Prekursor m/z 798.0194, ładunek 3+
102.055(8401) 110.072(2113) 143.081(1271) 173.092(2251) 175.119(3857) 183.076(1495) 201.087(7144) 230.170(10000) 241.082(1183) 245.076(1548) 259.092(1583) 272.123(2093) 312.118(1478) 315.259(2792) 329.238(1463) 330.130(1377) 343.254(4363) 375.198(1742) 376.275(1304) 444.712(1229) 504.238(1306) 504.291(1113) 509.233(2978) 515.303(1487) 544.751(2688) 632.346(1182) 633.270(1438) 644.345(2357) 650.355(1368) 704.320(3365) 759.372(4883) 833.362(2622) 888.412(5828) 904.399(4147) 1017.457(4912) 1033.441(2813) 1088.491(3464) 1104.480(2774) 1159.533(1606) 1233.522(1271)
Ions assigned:
ion	m/z
Imm-E	102.055
int AA	143.081
int EA-CO	173.092
y1	175.119
int EA-H2O	183.076
int EA	201.087
cleaved tag	230.170
int EE-H2O	241.082
int ED	245.076
int EE	259.092
int EAA	272.123
int EEA-H2O	312.118
b1	329.238
int EEA	330.130
y3	375.198
y4	504.238
b3	515.303
b4	644.345
y6	704.320
b5	759.372
y7	833.362
b6	888.412
y8	904.399
b7	1017.457
y9	1033.441
b8	1088.491
y10	1104.480
b9	1159.533
y11	1233.522
Suggested sequence: (+229.16)-VGEEDEEAAEAEAEAEEAER (confidence 99%)
Modifications: a TMT 6/10/11-plex tag on the N-terminus | Molecular formula: C93[13C]4H151N24[15N]O45 | Monoisotopic mass: 2391.0400 Da | Intensity explained: 80% | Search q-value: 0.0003 | Neutral mass: 2391.036 Da | Order not shown by the fragments: G2-E3, A15-E16, A18-E19

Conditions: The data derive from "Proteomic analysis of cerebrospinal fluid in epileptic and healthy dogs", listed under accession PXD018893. Derived from Canis lupus familiaris. Proteins were proteolysed with trypsin. MS/MS acquired on Q Exactive Plus.